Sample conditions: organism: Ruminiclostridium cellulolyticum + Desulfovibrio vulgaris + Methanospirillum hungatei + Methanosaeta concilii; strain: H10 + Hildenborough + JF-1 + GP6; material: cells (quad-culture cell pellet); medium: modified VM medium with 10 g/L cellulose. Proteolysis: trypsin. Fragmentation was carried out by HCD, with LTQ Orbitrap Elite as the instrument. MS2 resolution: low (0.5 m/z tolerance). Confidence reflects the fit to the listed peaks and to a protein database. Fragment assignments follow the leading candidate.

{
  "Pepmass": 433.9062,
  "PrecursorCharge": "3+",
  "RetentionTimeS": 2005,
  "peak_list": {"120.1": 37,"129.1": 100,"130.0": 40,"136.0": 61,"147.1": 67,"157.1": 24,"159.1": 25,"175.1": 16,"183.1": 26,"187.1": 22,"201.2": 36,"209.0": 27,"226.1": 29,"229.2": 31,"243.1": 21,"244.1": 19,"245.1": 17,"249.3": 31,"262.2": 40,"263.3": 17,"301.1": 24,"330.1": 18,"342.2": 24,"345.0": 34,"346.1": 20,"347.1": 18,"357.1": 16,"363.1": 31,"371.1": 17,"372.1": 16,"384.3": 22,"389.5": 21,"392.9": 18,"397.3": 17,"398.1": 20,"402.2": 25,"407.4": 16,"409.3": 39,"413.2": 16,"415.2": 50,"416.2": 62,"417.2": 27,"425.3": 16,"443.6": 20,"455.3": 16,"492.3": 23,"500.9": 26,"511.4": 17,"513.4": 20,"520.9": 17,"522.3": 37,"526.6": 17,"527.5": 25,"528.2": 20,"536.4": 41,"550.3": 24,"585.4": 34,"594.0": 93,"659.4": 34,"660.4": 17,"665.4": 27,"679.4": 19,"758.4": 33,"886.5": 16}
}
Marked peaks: 147.1 y1+ +K, 262.2 y2+ +D, 409.3 y3+ +F, 522.3 y4+ +I, 659.4 y5+ +H, 758.4 y6+ +V, 886.5 y7+ +K, 500.9 y8++ +N, 536.4 y9++ +A, 594.0 y10++ +D, 229.2 b2+ +ID, 129.1 y1-H2O+, 201.2 a2+, 120.1 F immonium, 660.4 y5+ 13C
Best match: IDANKVHIFDK
Estimated confidence: secure
Modified residues: none | Chemical formula: C59H94N16O17 | Precursor mass error: -1.2 ppm | Backbone bonds with an ion: 10 of 10 | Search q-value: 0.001 | Organism: Ruminiclostridium cellulolyticum | Neutral mass: 1298.697 Da